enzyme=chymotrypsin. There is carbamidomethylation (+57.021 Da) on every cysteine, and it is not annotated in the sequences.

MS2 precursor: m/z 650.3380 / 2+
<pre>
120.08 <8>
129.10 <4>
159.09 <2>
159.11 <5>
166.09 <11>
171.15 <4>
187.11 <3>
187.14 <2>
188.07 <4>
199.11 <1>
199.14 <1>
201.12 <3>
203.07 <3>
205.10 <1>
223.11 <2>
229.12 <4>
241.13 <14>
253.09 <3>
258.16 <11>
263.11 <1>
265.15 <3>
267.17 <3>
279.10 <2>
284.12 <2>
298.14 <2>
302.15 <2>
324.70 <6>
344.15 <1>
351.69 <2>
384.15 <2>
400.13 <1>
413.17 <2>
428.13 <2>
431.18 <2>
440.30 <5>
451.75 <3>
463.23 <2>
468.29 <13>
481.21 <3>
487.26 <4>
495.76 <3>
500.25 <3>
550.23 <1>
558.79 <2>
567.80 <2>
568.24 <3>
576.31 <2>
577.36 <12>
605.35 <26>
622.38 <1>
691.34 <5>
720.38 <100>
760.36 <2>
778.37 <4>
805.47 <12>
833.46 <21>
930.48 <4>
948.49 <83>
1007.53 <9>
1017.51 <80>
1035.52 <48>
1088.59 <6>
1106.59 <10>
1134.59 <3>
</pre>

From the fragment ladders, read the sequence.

The precursor is at m/z 650.3380, its charge is 2+, and its neutral mass is 1298.661 Da.

b series, reading in from the N-terminus, initial value a proton (1.007):
b2 258.16: +257.15 = a gap (could be E + K, or R + T, in either order)
b4 468.29: +210.13 = a gap (could be L/I + P, in either order)
b5 605.35: +137.06 = H
b6 720.38: +115.03 = D
b7 833.46: +113.08 = L/I
b8 948.49: +115.03 = D
b9 1035.52: +87.03 = S
b10 1134.59: +99.07 = V
Whole peptide (MH+, less water) minus the last b ion: 147.07 = F

These singly charged ions give only part of the sequence: [gap 257.15][gap 210.13]HDLDSVF. Read L as L or I.

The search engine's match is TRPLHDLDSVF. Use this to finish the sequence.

257.15 = TR (calculated 257.149)
210.13 = PL (calculated 210.137)
Whole peptide: calculated 1298.662 Da, measured 1298.661.

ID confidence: firm, 99%
Annotation:
  120.08 F immonium
  159.11 internal SV-CO
  166.09 y1
  187.11 internal SV
  201.12 internal DL-CO
  203.07 internal DS
  229.12 internal DL
  241.13 b2-NH3
  253.09 internal HD
  258.16 b2
  265.15 y2
  344.15 internal DLD
  351.69 b6-H2O^2
  431.18 internal DLDS
  440.30 a4
  463.23 internal PLHD
  468.29 b4
  481.21 internal HDLD
  558.79 b10-H2O^2
  567.80 b10^2
  576.31 internal PLHDL
  577.36 a5
  605.35 b5
  691.34 internal PLHDLD
  720.38 b6
  805.47 a7
  833.46 b7
  930.48 b8-H2O
  948.49 b8
  1007.53 a9
  1017.51 b9-H2O
  1035.52 b9
  1106.59 a10
  1134.59 b10